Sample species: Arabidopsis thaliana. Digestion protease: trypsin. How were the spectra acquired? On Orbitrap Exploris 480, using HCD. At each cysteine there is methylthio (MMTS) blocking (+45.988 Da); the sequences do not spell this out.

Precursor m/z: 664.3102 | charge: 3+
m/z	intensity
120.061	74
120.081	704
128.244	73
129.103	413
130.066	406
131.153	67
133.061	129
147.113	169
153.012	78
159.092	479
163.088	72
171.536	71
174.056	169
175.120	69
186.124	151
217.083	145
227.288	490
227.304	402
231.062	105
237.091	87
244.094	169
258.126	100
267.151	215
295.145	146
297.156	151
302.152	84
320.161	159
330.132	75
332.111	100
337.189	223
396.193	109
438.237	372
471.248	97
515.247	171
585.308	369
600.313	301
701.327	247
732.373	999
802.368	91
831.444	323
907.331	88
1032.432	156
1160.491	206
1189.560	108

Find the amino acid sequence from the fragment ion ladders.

Precursor: m/z 664.3102; charge: 3+; neutral mass: 1989.909 Da.

The y-ion series, read from the C-terminus, with a start of 19.018 (water plus a proton):
y1 147.113: +128.095 = K
y2 337.189: +190.076 = W(+3.99)
y3 438.237: +101.048 = T
y4 585.308: +147.071 = F
y5 732.373: +147.065 = F
y6 831.444: +99.071 = V
y? 1189.560: +358.116 = residues left unassigned
What is left from the last y ion to MH+: 801.36 = residues left unassigned

b ions read from the N-terminal end; the starting point is a proton (1.007):
b2 186.124: +185.117 = a gap (could be G + K, in either order)
b? 515.247: +329.123 = residues left unassigned
b? 701.327: +186.080 = W
b? 802.368: +101.041 = T
b? 1032.432: +230.064 = tentatively D + D
b? 1160.491: +128.059 = Q

Together the steps give (185.117 Da)(329.123 Da)WT(230.064 Da)QVFFTW(kyn)K, with each open stretch written as its mass.

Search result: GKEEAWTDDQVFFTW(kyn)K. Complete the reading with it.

185.117 Da is GK, whose residues add up to 185.116.
329.123 Da is EEA, whose residues add up to 329.122.
230.064 Da is DD, whose residues add up to 230.054.
Whole peptide: calculated 1989.911 Da, measured 1989.909.

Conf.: 90%
Ions assigned: 732.37: y_5+; 120.08: imm F; 159.09: imm W; 129.10: y_1-H2O+; 438.24: y_3+; 585.31: y_4+; 831.44: y_6+; 701.33: b_6+; 337.19: y_2+; 267.15: int(FF-CO); 1160.49: b_10+; 515.25: b_5+; 244.09: int(DQ); 147.11: y_1+; 320.16: y_2-NH3+; 1032.43: b_9+; 186.12: b_2+; 297.16: b_3-H2O+; 295.15: int(FF); 217.08: int(TD); 396.19: int(FFT); 1189.56: y_9+; 231.06: int(DD); 258.13: b_5++; 332.11: int(TDD); 471.25: y_7-H2O++; 802.37: b_7+; 330.13: int(EEA)